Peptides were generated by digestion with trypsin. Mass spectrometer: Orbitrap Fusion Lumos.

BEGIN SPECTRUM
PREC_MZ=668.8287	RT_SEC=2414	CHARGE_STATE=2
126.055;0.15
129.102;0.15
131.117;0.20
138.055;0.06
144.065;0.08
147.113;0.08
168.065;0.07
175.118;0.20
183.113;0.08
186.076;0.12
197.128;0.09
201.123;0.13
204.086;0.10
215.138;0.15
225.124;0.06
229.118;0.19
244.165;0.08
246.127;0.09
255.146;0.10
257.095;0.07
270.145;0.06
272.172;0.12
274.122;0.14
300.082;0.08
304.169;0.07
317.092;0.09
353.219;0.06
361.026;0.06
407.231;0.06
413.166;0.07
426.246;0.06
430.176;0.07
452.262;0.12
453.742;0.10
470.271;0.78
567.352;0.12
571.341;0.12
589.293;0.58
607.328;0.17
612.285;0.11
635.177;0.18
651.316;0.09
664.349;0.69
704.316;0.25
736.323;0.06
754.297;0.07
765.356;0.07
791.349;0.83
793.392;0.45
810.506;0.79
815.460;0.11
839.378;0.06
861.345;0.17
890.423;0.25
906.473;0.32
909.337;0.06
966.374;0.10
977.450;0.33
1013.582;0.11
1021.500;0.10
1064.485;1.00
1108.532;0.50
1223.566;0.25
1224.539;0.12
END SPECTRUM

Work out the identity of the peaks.
175.12 y1 | 272.17 y2 | 470.27 y4 | 607.33 y5 | 664.35 y6 | 793.39 y7 | 906.47 y8 | 453.74 y8^2 | 1021.50 y9 | 1108.53 y10 | 1223.57 y11 | 612.29 y11^2 | 229.12 b2 | 255.15 y2-17 | 452.26 y4-18 | 413.17 b4-18 | 201.12 a2

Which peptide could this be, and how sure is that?
IDSDLEGHPTPR
ID confidence: 0.99

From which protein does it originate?
transketolase (g.28438, A0A1B6FLZ4, Cuerna arida), residues 103 to 114; number of other genes with the same peptide: 2.